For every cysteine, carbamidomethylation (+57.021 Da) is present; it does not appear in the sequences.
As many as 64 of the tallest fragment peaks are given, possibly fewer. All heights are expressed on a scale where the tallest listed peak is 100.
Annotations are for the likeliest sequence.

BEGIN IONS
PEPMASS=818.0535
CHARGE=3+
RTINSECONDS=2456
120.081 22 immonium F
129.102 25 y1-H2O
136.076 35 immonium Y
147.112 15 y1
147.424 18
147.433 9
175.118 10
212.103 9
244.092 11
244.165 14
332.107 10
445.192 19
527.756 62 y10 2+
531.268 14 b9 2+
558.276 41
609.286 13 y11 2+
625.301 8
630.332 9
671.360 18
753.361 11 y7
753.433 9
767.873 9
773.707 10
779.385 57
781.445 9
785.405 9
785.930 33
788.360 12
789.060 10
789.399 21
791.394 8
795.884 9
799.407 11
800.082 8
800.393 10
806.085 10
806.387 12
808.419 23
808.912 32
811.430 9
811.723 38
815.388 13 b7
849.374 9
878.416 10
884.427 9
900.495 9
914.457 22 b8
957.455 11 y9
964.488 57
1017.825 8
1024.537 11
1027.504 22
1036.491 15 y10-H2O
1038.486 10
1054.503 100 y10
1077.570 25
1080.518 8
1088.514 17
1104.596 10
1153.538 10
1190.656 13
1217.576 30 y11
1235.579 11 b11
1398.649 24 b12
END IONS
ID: DVDRTEVVFSSYPGFSTSETTK
Conf.: 0.90
Could also be: n/a
Precursor error: -2.2 ppm | Backbone bonds with an ion: 8 of 21 | Order taken from the database: D1-V7, G14-F15, S16-T21

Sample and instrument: The sample: run type: standard. Peptide fragmentation: HCD. No biological sample was used; the peptides were synthesised.